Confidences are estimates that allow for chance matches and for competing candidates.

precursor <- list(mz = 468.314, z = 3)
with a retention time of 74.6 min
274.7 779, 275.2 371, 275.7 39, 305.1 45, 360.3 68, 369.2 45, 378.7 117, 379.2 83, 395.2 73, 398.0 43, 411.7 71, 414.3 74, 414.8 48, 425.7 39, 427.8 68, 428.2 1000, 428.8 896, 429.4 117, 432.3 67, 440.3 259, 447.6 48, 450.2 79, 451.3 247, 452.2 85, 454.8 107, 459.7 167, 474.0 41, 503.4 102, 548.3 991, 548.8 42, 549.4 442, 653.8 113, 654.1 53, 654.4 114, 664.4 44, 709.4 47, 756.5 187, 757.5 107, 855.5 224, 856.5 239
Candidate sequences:
#1 (tmtpro)-ALPIGVPK(tmtpro) - likely
#2 (tmtpro)-ALPLGVPK(tmtpro) - unlikely
Neutral mass: 1401.920 Da
Peak labels for the first candidate:
* 451.3 = y1
* 548.3 = y2
* 274.7 = y2^2
* 756.5 = b5
* 378.7 = b5^2
* 855.5 = b6
* 428.2 = b6^2
* 452.2 = y1 iso1
* 757.5 = b5 iso1

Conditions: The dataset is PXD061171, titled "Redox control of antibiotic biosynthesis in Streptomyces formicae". The sample was taken from Streptomyces formicae. The sample: material: whole-cell biomass; medium: SFM agar; time: 5 days growth. Proteins were cut into peptides with trypsin. The measurements used Orbitrap Eclipse as the mass spectrometer and CID for fragmentation. Expect fragment mass errors of up to 0.5 m/z.